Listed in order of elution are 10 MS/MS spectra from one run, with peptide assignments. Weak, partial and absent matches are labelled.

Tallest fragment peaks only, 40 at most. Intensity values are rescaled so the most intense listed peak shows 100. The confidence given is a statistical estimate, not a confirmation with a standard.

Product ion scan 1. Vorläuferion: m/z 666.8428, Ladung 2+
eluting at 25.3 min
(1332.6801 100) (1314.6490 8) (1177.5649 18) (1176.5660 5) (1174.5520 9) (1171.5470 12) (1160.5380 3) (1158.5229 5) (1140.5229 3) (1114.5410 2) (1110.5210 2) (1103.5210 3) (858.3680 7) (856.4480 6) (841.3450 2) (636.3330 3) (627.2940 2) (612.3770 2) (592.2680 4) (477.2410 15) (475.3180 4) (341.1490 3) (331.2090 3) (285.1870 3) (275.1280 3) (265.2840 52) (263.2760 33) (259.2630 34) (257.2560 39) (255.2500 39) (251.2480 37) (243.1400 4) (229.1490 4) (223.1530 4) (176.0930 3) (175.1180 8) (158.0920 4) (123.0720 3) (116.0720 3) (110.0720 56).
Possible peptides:
  [TMTpro]-GIHEDSTNR (confidence 85%)
Modifications: a TMTpro tag on the N-terminus
Mass error: -3.3 ppm
Matched intensity: 38%
Termini: one end was not made by the enzyme
Peak identities: 1332.68 prec+, 110.07 immonium H, 477.24 y4+, 175.12 y1+, 858.37 y7+, 856.45 b5+, 475.32 b2+, 592.27 y5+, 158.09 y1-NH3+, 841.35 y7-NH3+, 612.38 b3+

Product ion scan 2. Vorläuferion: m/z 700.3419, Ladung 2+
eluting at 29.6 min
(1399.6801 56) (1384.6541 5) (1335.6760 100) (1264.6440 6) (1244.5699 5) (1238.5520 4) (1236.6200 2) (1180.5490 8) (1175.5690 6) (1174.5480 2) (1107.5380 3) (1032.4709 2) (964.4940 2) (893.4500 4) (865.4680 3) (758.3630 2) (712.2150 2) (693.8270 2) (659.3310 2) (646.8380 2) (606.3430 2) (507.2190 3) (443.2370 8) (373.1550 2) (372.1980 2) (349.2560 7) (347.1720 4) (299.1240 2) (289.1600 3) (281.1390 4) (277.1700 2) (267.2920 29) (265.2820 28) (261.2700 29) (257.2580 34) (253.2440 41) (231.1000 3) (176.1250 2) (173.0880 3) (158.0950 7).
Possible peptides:
  [TMTpro]-ATETADAM[Oxidation]NR (confidence 60%)
Peak identities: 1399.68 prec+, 443.24 y4-CH4SO+, 158.10 y1-NH3+, 893.45 b6+, 289.16 y2+, 964.49 b7+, 606.34 b3+, 372.20 y3-CH4SO+

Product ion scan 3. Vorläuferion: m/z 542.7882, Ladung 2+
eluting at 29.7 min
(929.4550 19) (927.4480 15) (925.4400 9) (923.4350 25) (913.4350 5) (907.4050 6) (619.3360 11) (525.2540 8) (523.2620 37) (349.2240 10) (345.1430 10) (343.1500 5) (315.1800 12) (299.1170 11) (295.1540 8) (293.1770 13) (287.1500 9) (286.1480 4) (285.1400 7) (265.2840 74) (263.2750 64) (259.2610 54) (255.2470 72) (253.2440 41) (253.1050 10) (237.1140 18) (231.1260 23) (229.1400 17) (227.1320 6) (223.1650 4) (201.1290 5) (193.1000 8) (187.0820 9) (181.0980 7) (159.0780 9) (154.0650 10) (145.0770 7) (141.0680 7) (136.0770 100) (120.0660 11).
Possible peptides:
  [TMTpro]-AADGYQR (confidence 40%)
Peak identities: 136.08 immonium Y, 523.26 y4+, 619.34 b4+, 286.15 y2-NH3+

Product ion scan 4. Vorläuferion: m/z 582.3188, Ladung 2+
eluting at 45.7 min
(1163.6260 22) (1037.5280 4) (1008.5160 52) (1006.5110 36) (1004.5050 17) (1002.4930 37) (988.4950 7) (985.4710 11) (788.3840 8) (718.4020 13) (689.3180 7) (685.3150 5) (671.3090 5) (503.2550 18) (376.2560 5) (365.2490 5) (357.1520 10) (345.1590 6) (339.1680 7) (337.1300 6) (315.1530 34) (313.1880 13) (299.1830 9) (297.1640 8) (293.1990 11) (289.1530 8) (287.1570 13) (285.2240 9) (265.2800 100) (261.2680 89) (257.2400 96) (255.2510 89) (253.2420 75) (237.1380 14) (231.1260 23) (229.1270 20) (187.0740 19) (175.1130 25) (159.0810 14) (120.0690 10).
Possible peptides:
  [TMTpro]-AVGEGVGDR (confidence 85%)
Modifications: a TMTpro tag on the N-terminus
Mass error: -3.1 ppm
Matched intensity: 8%
Termini: one end was not made by the enzyme
Peak identities: 1163.63 prec+, 503.26 y5+, 718.40 b5+, 788.38 y8+, 689.32 y7+, 345.16 y7++, 671.31 y7-H2O+

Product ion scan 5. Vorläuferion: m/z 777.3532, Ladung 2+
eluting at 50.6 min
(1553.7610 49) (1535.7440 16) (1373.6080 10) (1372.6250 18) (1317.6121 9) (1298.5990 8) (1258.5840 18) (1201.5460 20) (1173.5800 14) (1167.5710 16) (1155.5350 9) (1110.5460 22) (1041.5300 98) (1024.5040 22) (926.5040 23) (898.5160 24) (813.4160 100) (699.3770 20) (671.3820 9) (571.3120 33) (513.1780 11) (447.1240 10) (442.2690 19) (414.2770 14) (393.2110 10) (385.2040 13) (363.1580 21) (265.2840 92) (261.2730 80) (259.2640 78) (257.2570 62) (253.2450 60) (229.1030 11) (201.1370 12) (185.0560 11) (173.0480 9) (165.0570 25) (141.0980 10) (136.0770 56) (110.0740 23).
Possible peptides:
  [TMTpro]-HEQNIDC[Carbamidomethyl]GGGY (confidence 99%)
Modifications: a TMTpro tag on the N-terminus and carbamidomethylation on C7
Mass error: +1.1 ppm
Matched intensity: 41%
Termini: one end was not made by the enzyme
Peak identities: 813.42 b4+, 1041.53 b6+, 136.08 immonium Y, 571.31 b2+, 926.50 b5+, 110.07 immonium H, 1024.50 b6-NH3+, 699.38 b3+, 1201.55 b7+, 442.27 b1+, 1258.58 b8+, 1372.63 b10+, 414.28 a1+, 513.18 y5+, 671.38 a3+

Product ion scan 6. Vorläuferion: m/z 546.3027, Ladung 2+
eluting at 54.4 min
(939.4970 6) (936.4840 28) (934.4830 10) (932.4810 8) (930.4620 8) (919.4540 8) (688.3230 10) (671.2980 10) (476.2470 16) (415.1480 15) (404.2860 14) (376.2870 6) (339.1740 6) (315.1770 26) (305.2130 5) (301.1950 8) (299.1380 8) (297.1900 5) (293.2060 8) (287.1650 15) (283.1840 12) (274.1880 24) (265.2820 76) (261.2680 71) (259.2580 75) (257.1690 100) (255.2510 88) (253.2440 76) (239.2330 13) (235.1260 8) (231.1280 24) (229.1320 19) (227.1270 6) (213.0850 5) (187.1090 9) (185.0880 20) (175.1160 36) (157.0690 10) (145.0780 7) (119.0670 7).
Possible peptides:
  [TMTpro]-VPDSDVR (confidence 60%)
Peak identities: 175.12 y1+, 274.19 y2+, 476.25 y4+, 404.29 b1+, 671.30 y6-NH3+, 688.32 y6+, 376.29 a1+, 305.21 intact tag

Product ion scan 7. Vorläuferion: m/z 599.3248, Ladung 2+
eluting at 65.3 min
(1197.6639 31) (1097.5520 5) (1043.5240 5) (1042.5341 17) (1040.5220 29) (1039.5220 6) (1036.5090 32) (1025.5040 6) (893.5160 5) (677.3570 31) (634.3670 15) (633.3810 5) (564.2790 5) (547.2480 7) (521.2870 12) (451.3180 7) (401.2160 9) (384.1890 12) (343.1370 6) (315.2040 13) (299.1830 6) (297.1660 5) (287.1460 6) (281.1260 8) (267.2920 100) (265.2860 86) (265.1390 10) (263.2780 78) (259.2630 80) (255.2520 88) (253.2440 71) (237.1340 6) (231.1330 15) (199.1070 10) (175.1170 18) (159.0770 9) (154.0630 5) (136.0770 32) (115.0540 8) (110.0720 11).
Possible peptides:
  [TMTpro]-TDLYPER (confidence 45%)
Peak identities: 136.08 immonium Y, 677.36 y5+, 175.12 y1+, 634.37 b3+, 384.19 y3-NH3+, 521.29 b2+, 401.22 y3+, 547.25 y4-NH3+, 564.28 y4+

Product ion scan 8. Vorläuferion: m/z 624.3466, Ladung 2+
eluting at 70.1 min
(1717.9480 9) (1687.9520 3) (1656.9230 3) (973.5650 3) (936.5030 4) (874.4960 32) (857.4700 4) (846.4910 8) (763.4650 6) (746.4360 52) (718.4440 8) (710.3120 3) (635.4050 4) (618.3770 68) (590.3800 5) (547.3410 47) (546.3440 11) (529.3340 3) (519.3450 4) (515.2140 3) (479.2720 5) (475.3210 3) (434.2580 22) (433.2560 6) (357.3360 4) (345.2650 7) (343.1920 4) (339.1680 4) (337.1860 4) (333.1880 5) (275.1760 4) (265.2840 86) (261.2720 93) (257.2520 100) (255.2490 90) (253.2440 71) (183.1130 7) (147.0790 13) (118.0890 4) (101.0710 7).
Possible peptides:
  [TMTpro]-ELAQQVQQ (confidence 99%)
Modifications: a TMTpro tag on the N-terminus
Mass error: -4.5 ppm
Matched intensity: 33%
Termini: one end was not made by the enzyme
Peak identities: 618.38 b3+, 746.44 b4+, 547.34 b2+, 874.50 b5+, 434.26 b1+, 147.08 y1+, 718.44 a4+, 101.07 immonium Q, 590.38 a3+, 519.35 a2+, 857.47 b5-NH3+, 973.57 b6+, 529.33 b2-H2O+

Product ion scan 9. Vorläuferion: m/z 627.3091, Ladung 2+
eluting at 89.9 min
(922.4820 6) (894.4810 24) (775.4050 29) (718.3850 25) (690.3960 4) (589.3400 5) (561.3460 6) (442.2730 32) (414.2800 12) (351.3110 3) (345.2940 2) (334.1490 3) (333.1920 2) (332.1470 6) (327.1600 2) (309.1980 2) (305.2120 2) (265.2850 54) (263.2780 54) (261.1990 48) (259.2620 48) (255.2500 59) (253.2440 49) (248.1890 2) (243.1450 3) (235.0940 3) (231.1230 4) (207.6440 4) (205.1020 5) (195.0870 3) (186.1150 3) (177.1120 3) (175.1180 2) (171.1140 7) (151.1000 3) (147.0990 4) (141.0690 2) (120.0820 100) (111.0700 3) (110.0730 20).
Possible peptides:
  [TMTpro]-HFEGFPTD (confidence 98%)
Modifications: a TMTpro tag on the N-terminus
Mass error: -1.0 ppm
Matched intensity: 42%
Termini: one end was not made by the enzyme
Peak identities: 120.08 immonium F, 442.27 b1+, 775.41 b4+, 718.39 b3+, 894.48 a5+, 110.07 immonium H, 414.28 a1+, 561.35 a2+, 332.15 y3+, 922.48 b5+, 589.34 b2+, 690.40 a3+, 235.09 y2+, 305.21 intact tag

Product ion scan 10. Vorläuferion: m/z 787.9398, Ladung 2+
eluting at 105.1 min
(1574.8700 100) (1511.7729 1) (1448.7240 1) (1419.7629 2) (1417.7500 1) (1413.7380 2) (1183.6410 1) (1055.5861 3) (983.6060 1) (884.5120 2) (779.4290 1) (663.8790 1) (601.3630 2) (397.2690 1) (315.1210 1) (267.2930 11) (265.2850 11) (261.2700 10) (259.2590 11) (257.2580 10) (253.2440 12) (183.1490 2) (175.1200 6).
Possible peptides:
  [TMTpro]-SGAPLEDVVIDR (confidence 80%)
Peak identities: 1574.87 prec+, 175.12 y1+, 1055.59 y9+, 601.36 y5+, 779.43 prec-NH3++, 1183.64 y11+

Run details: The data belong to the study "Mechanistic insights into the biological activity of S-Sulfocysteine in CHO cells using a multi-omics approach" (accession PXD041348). Taxon: Cricetulus griseus. The digest was prepared with trypsin. Measured on timsTOF Pro.